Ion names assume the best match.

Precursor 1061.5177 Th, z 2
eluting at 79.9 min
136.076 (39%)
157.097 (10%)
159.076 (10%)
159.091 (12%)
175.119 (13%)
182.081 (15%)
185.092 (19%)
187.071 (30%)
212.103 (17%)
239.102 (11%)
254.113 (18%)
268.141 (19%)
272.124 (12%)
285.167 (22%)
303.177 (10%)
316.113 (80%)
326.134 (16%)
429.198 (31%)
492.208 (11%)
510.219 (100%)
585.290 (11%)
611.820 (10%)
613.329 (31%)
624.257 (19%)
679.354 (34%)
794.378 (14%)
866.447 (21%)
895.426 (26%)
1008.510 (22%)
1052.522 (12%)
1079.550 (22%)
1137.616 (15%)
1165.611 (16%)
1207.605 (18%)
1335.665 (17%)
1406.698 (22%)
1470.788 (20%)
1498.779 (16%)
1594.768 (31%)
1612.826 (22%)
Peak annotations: {"157.097": "int VG", "159.076": "a2", "175.119": "y1", "187.071": "b2", "285.167": "y3-H2O", "303.177": "y3", "316.113": "b3", "429.198": "b4", "492.208": "int DTQF", "585.290": "b6", "679.354": "y6", "794.378": "y7", "895.426": "y8", "1008.510": "y9", "1079.550": "y10", "1207.605": "y11", "1335.665": "y12", "1406.698": "y13", "1594.768": "y15"}
Likeliest peptide: DAEIVGMAQQALTDTQFGAR (prob. 99%)
Formula: C89H144N26O32S; Precursor mass error: +2.3 ppm; Cleavages seen: 15 of 19

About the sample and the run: The biological material was derived from Drosophila melanogaster. For digestion, trypsin was used. Instrument: Q Exactive (fragmentation by HCD).